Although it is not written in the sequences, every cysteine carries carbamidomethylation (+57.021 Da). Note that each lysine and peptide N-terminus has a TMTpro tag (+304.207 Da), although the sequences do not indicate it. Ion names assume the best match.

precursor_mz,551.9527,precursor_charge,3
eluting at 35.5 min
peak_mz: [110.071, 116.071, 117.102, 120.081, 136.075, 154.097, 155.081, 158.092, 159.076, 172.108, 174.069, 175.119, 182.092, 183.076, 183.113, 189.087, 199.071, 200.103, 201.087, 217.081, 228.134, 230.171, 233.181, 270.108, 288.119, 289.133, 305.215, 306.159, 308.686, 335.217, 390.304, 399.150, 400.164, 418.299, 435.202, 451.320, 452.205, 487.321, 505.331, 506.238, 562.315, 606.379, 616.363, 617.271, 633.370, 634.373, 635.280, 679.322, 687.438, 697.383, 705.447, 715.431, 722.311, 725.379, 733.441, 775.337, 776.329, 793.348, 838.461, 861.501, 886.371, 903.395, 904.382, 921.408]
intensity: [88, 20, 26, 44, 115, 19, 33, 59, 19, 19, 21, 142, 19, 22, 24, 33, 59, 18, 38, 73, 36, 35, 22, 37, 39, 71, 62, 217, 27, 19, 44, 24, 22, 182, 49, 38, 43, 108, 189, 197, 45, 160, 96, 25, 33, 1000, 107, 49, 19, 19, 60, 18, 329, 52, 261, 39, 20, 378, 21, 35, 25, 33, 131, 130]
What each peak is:
- y1, 175.119
- y2, 306.159
- y3, 435.202
- y4, 506.238
- y5, 635.280
- y6, 722.311
- y7, 793.348
- y8, 921.408
- b1, 418.299
- b2, 505.331
- b3, 634.373
- b4, 733.441
- b5, 861.501
- y1-NH3, 158.092
- y2-NH3, 289.133
- y5-H2O, 617.271
- y7-H2O, 775.337
- y7-NH3, 776.329
- y8-H2O, 903.395
- y8-NH3, 904.382
- y8-H2O++, 452.205
- b2-H2O, 487.321
- b3-H2O, 616.363
- b4-H2O, 715.431
- a1, 390.304
- a3, 606.379
- a4, 705.447
- internal AS, 159.076
- internal QA-CO, 172.108
- internal EA-H2O, 183.076
- internal SE-CO, 189.087
- internal SE-H2O, 199.071
- internal QA, 200.103
- internal EA, 201.087
- internal SE, 217.081
- internal VQ, 228.134
- internal ASE-H2O, 270.108
- internal ASE, 288.119
- tag ion, 305.215
Proposed peptides:
#1 LSEVQASEAEMR, 99%
Modifications: only the fixed ones
Molecular formula: C62[13C]7H117N17[15N]2O25S
Backbone bonds with an ion: 11 of 11
From protein: Probable ATP-dependent RNA helicase DHX37 (DHX37, Q8IY37)
Location: 100-111
Measured neutral mass: 1652.836 Da
Residues whose order the peaks leave open: none

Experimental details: Sample from Homo sapiens. The peptides result from digestion with trypsin. Ions fragmented via HCD.